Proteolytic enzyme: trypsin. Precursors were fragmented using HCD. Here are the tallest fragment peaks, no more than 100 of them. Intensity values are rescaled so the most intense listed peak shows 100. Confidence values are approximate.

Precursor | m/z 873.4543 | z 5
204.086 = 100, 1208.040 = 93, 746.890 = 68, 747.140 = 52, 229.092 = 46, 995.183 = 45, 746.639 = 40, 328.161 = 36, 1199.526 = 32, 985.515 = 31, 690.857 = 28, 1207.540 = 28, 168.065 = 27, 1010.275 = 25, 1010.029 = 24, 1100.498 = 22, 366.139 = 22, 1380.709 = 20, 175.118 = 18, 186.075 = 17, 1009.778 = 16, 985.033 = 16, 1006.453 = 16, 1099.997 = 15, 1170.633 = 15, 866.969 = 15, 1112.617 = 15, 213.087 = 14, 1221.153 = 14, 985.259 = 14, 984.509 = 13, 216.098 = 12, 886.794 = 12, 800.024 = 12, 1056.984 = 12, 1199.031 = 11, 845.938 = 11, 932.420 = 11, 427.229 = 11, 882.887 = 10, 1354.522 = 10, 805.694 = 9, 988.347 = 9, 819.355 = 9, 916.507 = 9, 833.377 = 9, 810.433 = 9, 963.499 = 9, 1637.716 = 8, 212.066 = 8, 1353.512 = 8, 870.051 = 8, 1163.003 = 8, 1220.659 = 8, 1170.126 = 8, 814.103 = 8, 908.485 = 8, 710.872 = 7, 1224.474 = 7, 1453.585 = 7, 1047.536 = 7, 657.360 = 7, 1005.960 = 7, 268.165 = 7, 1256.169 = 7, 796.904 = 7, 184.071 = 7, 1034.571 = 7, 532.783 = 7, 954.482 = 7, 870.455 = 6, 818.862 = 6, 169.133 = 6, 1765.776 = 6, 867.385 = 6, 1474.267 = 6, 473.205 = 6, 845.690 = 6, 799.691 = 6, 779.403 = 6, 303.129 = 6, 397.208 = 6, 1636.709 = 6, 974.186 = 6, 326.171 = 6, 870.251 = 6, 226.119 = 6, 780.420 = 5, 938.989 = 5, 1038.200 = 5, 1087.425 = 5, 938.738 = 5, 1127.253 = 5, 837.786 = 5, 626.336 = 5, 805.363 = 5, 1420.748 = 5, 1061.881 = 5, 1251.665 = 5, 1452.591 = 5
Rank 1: NNVVSVNKEPVAEPDIM[+15.9949]ATN[+0.9840]GVVHVITNVLQPPANRPQER (prob. 0.70); alternatively NNVVSVNKEPVAEP[+15.9949]DIMATN[+0.9840]GVVHVITNVLQPPANRPQER (prob. 0.25)
Matched peaks, taking the likeliest candidate: [(229.092, "b2"), (995.183, "y27+++"), (328.161, "b3"), (690.857, "b13++"), (1380.709, "b13"), (175.118, "y1"), (985.033, "y17++"), (1170.633, "y21++ iso1"), (866.969, "y15++"), (1112.617, "y20++"), (1221.153, "y22++ iso1"), (984.509, "b9"), (886.794, "y24+++"), (427.229, "b4"), (916.507, "y16++"), (810.433, "y14++"), (212.066, "b2-NH3"), (870.051, "parent-NH3^5"), (1220.659, "y22++"), (1170.126, "y21++"), (814.103, "y22+++"), (1047.536, "y9-NH3"), (268.165, "internal PVA"), (1256.169, "y23++"), (796.904, "b15++"), (1034.571, "y18++"), (532.783, "y9++"), (870.455, "y7"), (473.205, "internal PDIM[+15.9949]"), (397.208, "internal EPVA"), (326.171, "internal EPV"), (870.251, "parent-NH3^5 iso1"), (780.420, "y21+++"), (1038.200, "y28+++"), (1127.253, "y31+++"), (837.786, "y23+++"), (626.336, "b12++"), (1061.881, "y29+++"), (1251.665, "b12")]